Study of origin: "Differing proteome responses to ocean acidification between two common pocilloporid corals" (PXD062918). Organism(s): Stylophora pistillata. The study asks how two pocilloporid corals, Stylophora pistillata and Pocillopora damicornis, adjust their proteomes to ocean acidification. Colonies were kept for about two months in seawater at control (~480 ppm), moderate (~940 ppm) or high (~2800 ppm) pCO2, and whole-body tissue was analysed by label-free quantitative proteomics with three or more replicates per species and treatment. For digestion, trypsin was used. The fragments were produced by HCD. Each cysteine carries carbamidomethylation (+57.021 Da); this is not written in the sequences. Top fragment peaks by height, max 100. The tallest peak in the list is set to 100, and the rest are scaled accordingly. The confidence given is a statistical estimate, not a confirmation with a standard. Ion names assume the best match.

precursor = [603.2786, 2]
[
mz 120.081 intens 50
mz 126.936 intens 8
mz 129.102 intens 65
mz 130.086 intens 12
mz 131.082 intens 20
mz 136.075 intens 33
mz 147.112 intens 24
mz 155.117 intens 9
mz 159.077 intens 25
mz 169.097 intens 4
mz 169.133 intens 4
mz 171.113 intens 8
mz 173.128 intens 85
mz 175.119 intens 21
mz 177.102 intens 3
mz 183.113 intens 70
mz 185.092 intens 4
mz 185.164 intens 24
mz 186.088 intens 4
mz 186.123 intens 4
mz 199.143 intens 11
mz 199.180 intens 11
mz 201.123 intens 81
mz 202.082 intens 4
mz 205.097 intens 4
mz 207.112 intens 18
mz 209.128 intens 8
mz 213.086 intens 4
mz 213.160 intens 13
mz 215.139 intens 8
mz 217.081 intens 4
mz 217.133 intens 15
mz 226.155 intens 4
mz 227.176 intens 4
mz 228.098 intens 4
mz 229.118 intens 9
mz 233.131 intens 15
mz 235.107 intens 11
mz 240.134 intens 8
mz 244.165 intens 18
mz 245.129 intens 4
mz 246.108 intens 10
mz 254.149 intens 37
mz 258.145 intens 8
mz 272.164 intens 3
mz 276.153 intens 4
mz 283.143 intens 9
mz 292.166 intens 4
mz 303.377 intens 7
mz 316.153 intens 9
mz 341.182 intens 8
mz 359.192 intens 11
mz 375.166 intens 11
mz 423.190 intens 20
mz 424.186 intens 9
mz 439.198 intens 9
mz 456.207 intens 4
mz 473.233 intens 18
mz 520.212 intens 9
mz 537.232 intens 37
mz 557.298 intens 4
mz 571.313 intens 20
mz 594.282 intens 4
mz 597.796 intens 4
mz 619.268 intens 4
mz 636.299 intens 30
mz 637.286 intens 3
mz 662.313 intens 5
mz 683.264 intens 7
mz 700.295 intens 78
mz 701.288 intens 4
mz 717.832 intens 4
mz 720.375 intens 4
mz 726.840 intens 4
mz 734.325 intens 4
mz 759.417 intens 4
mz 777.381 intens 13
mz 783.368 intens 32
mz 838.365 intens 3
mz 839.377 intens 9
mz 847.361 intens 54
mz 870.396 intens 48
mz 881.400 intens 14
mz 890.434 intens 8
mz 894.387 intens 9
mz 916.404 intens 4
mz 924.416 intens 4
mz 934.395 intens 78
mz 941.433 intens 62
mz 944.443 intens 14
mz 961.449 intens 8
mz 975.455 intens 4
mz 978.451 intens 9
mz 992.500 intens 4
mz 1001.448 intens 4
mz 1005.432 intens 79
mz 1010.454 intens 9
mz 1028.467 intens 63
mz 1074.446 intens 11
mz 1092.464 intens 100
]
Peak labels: 120.08 immonium F; 129.10 y_1-H2O; 130.09 y_1-NH3; 131.08 SA-CO internal; 136.08 immonium Y; 147.11 y_1; 159.08 SA internal; 173.13 a_2; 183.11 b_2-H2O; 201.12 b_2; 207.11 SF-CO internal; 228.10 SAS-H2O internal; 235.11 SF internal; 244.17 a_3; 246.11 SAS internal; 254.15 b_3-H2O; 258.15 y_2-H2O; 276.15 y_2; 341.18 b_4-H2O; 359.19 b_4; 423.19 y_3; 424.19 y_6++; 473.23 y_4-CH4SO; 537.23 y_4; 636.30 y_5-CH4SO; 683.26 y_5-NH3; 700.30 y_5; 783.37 b_7; 847.36 y_6; 870.40 y_7-CH4SO; 934.40 y_7; 941.43 y_8-CH4SO; 1005.43 y_8; 1028.47 y_9-CH4SO; 1074.45 y_9-H2O; 1092.46 y_9
Sequence: ISASFYNM(ox)EK
Conf.: 99%
Elemental formula: C53H80N12O18S | Monoisotopic mass: 1204.5434 Da | Precursor error: -0.6 ppm | Share of listed intensity explained: 74% | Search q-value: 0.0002 | From protein: Eukaryotic translation initiation factor 3 subunit B (Eif3b, A0A2B4SKJ2) | Neutral mass: 1204.543 Da